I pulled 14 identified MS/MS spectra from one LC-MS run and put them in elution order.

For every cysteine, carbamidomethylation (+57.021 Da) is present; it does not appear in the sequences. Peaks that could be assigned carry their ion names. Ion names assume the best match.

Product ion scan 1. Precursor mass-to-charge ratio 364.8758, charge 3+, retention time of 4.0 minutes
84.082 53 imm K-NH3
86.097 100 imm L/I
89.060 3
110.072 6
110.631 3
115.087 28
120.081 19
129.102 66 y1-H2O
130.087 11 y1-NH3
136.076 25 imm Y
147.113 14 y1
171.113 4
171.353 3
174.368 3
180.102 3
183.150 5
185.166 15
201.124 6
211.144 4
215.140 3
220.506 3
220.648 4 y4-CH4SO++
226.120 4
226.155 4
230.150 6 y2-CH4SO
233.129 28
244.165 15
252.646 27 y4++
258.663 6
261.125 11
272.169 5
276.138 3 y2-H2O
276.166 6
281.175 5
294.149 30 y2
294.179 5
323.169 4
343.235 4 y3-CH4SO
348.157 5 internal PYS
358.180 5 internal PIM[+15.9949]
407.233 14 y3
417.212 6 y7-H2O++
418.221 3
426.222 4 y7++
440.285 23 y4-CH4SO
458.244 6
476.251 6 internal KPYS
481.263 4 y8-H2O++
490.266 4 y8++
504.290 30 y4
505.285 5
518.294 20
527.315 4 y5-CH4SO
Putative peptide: IKPYSPIM[+15.9949]K
Reliability: 99%
Monoisotopic mass: 1091.6049 Da

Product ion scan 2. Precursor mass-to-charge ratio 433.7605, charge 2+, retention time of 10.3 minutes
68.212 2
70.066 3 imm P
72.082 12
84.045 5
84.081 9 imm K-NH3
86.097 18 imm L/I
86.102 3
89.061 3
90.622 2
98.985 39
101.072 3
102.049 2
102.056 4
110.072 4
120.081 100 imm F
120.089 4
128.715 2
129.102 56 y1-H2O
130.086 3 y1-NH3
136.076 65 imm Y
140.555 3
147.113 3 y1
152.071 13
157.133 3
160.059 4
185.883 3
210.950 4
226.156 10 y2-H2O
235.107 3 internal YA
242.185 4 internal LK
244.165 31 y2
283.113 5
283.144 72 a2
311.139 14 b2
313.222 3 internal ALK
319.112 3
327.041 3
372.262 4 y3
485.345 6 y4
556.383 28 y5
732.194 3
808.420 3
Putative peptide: FYALKPK
Reliability: 99%
Monoisotopic mass: 865.5062 Da; Protein match: Threonine synthase (thrC, O24924); Protein's organism: Helicobacter pylori

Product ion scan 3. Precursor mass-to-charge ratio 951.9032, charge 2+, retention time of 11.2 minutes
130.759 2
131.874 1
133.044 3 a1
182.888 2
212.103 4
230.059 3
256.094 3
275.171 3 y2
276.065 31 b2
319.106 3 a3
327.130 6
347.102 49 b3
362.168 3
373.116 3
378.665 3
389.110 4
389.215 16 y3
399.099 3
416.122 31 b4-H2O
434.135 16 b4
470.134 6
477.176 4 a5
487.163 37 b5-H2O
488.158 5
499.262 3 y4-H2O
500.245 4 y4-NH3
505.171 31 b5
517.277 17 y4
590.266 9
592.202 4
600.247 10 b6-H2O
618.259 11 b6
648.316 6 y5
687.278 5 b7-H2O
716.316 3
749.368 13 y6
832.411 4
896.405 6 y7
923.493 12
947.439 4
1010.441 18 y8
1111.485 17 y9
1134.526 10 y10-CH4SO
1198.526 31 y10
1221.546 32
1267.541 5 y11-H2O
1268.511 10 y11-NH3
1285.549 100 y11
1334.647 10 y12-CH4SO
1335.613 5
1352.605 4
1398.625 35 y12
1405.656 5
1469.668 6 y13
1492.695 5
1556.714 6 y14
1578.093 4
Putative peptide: CDASAISSTNM[+15.9949]TMQNQK
Reliability: 99%
Monoisotopic mass: 1901.7917 Da

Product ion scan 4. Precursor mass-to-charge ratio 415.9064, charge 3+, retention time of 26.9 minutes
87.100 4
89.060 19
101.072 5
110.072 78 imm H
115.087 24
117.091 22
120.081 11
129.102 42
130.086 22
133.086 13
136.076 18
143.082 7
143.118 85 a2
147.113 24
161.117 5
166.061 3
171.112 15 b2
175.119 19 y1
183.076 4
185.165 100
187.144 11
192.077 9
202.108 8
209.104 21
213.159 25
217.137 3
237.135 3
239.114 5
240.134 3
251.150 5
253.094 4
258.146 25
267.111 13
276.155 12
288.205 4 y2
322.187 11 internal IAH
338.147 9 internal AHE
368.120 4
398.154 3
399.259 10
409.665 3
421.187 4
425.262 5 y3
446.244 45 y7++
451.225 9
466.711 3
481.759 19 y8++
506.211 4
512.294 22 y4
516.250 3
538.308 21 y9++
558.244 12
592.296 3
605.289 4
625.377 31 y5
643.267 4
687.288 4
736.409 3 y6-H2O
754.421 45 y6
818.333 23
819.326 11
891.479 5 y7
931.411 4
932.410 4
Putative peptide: AVIAHELSHIR
Reliability: 99%
Monoisotopic mass: 1244.6990 Da; Protein match: Protease HtpX homolog (htpX, O25582); Protein's organism: Helicobacter pylori
Probable second peptide in the scan: VIVIMEHCNK (3+, m/z 414.88): y1 (147.113); b2 (213.159); y3 (421.187); y4 (558.244); y5 (687.288); y6 (818.333); y7 (931.411)

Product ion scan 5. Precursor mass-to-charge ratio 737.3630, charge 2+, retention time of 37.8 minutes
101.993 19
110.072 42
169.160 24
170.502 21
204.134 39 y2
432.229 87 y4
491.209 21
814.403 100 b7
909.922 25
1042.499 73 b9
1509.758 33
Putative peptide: ARESQLEPMPMGK
Reliability: 90%
Monoisotopic mass: 1472.7116 Da

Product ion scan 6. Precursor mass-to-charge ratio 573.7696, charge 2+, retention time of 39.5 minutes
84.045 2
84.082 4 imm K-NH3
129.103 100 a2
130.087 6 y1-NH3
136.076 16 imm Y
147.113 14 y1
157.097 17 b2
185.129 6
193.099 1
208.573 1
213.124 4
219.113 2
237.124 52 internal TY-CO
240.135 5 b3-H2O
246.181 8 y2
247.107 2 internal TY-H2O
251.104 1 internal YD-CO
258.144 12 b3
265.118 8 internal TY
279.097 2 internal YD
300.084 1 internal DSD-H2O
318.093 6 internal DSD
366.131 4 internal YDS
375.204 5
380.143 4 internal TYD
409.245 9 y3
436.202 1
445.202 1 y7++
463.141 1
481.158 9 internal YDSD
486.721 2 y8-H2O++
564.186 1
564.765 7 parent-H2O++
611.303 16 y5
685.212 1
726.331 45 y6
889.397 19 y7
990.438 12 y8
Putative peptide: GVTYDSDYVK
Reliability: 99%
Monoisotopic mass: 1145.5241 Da

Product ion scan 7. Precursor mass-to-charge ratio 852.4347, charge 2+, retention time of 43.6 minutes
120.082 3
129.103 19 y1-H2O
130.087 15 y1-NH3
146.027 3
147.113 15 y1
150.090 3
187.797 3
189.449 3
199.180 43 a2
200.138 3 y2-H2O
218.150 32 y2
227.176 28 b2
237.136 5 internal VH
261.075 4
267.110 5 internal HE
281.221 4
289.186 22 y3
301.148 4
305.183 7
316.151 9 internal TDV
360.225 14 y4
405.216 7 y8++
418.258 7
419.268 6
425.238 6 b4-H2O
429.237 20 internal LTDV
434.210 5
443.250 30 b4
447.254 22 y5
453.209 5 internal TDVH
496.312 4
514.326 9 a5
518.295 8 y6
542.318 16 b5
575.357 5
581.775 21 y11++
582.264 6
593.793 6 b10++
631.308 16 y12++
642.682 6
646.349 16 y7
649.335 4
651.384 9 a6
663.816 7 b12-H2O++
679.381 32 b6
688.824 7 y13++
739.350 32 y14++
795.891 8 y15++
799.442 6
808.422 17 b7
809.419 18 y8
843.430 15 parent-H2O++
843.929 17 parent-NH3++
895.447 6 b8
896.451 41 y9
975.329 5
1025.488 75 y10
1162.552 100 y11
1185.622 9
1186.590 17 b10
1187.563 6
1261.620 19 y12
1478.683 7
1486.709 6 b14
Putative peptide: ILTDVHESYQASAAAK
Reliability: 99%
Monoisotopic mass: 1702.8526 Da; Protein match: 2-dehydro-3-deoxyphosphooctonate aldolase (kdsA, A0ABD7CB21); Protein's organism: Helicobacter pylori

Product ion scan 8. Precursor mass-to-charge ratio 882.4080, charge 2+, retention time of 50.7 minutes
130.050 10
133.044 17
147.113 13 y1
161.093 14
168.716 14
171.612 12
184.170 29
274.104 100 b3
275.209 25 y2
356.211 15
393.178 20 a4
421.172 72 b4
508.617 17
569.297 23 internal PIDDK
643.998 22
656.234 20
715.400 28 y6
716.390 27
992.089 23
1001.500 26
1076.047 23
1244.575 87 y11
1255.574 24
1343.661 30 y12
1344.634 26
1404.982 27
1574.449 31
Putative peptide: SGEFVDENGNPIDDKK
Reliability: 90%
Monoisotopic mass: 1762.8010 Da

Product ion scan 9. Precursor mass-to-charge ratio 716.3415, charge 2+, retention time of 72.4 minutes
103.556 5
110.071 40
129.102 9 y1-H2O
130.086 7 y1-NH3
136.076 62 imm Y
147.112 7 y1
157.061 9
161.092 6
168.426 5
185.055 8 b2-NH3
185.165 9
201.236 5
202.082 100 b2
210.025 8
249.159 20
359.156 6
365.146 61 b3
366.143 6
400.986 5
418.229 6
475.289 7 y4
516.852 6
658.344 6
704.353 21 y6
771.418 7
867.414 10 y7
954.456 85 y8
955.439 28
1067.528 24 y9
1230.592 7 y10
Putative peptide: SNYISYNDNTIK
Reliability: 99%
Monoisotopic mass: 1430.6678 Da

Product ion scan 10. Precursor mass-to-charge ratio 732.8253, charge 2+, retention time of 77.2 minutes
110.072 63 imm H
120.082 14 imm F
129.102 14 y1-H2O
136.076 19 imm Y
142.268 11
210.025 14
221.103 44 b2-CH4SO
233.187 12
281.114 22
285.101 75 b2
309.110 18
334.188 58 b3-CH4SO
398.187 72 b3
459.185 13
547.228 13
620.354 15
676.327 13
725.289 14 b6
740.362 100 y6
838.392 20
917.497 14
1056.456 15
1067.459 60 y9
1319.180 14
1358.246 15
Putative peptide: M[+15.9949]HIPDDPGFYEK
Reliability: 90%
Monoisotopic mass: 1463.6391 Da

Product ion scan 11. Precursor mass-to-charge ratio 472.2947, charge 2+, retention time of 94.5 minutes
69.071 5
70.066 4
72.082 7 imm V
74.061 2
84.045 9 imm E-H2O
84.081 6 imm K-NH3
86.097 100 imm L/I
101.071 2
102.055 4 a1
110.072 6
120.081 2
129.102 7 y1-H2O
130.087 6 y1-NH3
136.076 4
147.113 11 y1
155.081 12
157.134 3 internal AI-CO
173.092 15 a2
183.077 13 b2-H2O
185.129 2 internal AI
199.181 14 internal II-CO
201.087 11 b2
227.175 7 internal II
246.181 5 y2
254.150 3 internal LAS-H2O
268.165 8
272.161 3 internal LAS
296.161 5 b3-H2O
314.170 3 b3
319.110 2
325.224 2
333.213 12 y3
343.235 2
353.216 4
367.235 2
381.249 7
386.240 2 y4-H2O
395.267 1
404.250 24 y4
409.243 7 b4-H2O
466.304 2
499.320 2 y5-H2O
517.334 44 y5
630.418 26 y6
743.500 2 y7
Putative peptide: EAIILASVK
Reliability: 99%
Monoisotopic mass: 942.5750 Da

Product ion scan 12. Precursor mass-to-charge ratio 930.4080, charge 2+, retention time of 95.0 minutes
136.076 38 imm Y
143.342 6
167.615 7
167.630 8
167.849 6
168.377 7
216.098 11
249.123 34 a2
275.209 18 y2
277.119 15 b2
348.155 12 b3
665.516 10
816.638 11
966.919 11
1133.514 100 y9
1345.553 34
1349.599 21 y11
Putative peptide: EFAYSEPCLDEEDKK
Reliability: 90%
Monoisotopic mass: 1858.7931 Da

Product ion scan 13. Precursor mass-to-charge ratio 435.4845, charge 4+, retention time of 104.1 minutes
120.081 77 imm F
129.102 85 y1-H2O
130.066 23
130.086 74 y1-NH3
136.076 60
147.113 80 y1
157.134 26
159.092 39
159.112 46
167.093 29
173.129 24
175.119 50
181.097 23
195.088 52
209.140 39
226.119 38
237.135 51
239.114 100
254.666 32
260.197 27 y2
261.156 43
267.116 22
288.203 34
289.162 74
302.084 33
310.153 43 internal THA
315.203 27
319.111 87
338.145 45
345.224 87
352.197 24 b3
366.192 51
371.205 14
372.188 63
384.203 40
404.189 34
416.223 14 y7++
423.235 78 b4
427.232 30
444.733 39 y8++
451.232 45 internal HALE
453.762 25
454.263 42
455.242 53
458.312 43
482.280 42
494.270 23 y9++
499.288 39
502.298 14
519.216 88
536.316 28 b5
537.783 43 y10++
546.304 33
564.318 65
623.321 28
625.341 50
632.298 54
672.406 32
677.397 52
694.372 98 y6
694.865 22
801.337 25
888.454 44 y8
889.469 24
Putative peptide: ITHALESVGHSAEFLK
Reliability: 99%
Monoisotopic mass: 1737.9050 Da; Protein match: DNA repair protein RecN (recN, O25943); Protein's organism: Helicobacter pylori

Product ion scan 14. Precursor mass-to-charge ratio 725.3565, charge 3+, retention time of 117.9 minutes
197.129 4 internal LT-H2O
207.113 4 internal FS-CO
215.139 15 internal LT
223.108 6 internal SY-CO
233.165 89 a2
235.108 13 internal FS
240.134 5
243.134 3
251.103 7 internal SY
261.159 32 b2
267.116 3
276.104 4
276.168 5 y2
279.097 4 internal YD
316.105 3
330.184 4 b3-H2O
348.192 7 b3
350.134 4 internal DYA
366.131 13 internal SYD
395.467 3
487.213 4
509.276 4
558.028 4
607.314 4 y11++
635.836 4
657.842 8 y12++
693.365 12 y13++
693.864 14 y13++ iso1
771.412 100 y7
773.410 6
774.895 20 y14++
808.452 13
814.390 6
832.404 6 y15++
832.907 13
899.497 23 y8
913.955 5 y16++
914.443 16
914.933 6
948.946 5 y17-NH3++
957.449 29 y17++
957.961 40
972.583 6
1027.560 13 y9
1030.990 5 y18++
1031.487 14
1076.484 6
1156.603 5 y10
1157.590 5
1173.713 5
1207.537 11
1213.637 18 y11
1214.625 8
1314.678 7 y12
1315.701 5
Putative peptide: LFSYDYATGEQKPNNGLTR
Reliability: 99%
Monoisotopic mass: 2173.0440 Da

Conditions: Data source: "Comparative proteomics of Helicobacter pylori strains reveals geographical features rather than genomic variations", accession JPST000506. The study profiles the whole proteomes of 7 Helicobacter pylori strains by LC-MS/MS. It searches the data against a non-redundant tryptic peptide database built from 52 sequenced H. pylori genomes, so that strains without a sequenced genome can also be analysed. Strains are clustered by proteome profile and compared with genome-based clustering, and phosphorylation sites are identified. Sample conditions: organism: Helicobacter pylori. The peptides result from digestion with trypsin.